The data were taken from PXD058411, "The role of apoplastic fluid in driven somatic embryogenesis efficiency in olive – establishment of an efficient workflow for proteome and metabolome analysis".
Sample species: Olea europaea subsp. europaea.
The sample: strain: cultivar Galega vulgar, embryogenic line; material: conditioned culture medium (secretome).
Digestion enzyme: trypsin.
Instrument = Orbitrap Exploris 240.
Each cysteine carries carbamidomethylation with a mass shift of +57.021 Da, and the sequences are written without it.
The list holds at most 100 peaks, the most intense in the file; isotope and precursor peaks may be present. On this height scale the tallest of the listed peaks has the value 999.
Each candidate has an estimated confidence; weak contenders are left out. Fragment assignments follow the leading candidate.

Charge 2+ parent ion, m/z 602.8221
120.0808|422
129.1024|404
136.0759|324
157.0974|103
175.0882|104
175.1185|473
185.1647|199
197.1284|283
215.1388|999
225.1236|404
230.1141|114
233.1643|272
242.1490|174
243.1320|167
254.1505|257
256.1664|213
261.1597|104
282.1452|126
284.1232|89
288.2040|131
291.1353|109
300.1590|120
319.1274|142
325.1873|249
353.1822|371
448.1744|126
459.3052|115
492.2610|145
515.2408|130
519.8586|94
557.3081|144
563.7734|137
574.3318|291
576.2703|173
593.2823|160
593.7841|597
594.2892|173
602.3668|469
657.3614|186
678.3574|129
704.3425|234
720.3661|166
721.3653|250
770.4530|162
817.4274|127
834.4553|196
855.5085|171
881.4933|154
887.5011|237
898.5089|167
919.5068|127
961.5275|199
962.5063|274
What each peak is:
- y1 +R, 175.1185
- y2 +I, 288.2040
- y3 +K(+43.01), 459.3052
- y4 +D, 574.3318
- y5 +M(+15.99), 721.3653
- y6 +L, 834.4553
- y8 +GA, 962.5063
- b2 +EL, 243.1320
- b3 +G, 300.1590
- y4-NH3, 557.3081
- y5-NH3, 704.3425
- y6-CH4SO, 770.4530
- y6-NH3, 817.4274
- y8-CH4SO, 898.5089
- b2-H2O, 225.1236
- b3-H2O, 282.1452
- b4-H2O, 353.1822
- a2, 215.1388
- internal LGA, 242.1490
Likeliest peptide: ELGALM(+15.99)DK(+43.01)IR
Reliability: 90%
Error: +1.2 ppm
Neutral mass: 1203.630 Da